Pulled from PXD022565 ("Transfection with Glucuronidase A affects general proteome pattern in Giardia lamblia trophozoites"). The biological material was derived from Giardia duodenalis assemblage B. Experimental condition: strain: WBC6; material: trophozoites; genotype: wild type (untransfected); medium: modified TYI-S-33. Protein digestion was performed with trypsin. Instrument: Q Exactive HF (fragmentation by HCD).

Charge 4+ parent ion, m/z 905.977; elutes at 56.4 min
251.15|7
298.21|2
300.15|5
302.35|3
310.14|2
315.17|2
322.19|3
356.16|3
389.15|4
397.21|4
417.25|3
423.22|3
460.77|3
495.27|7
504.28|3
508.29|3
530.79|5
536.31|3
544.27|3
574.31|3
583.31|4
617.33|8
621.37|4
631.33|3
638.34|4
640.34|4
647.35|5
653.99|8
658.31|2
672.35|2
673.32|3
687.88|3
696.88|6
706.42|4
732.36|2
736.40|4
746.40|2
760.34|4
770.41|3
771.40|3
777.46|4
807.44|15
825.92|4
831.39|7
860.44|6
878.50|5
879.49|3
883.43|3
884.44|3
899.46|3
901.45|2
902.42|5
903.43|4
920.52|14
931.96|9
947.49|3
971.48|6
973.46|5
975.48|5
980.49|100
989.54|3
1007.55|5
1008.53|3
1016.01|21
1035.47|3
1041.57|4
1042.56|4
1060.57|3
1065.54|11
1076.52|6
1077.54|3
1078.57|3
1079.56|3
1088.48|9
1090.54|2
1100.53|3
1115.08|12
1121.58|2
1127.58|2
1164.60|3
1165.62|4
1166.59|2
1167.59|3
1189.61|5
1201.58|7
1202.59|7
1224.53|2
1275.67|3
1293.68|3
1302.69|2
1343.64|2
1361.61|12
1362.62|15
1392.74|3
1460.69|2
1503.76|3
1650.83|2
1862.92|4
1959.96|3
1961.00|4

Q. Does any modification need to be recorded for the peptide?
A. None.

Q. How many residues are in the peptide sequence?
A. The peptide has 34 residues.

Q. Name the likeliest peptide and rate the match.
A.
1. LHASVIDAISASQVVVAPPDFSNLLTDKDAELER	0.99

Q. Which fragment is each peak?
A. 251.15: b2, 298.21: VVV internal, 300.15: IDA internal, 310.14: PPD internal, 315.17: SQV internal, 322.19: b3, 397.21: y10 3+, 417.25: y3, 460.77: b9 2+, 495.27: b10-H2O 2+, 504.28: b10 2+, 508.29: b5, 530.79: b11-H2O 2+, 574.31: b12-H2O 2+, 583.31: b12 2+, 617.33: y5, 621.37: b6, 638.34: b13-H2O 2+, 647.35: b13 2+, 653.99: y17 3+, 687.88: b14-H2O 2+, 696.88: b14 2+, 732.36: y6, 736.40: b7, 746.40: b15 2+, 807.44: b8, 825.92: y14 2+, 860.44: y7, 883.43: y15 2+, 920.52: b9, 931.96: y16 2+, 971.48: y17-H2O 2+, 975.48: y8, 980.49: y17 2+, 989.54: b10-H2O, 1007.55: b10, 1016.01: y18 2+, 1060.57: b11-H2O, 1065.54: y19 2+, 1076.52: y9, 1115.08: y20 2+, 1164.60: y21 2+, 1165.62: b12, 1189.61: y10, 1275.67: b13-H2O, 1293.68: b13, 1302.69: y11, 1392.74: b14, 1503.76: y13, 1650.83: y14, 1862.92: y16, 1959.96: y17

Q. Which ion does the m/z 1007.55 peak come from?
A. Peak at m/z 1007.55, assigned b10: the first 10 residues (LHASVIDAIS), charge 1+.

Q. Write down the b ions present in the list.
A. b2, b3, b5, b6, b7, b8, b9, b10, b12, b13, b14 and b15.

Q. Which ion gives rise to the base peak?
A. m/z 980.49 corresponds to y17 2+, i.e. the last 17 residues (PPDFSNLLTDKDAELER), charge 2+.

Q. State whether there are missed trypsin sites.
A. 1 left uncut: after K28.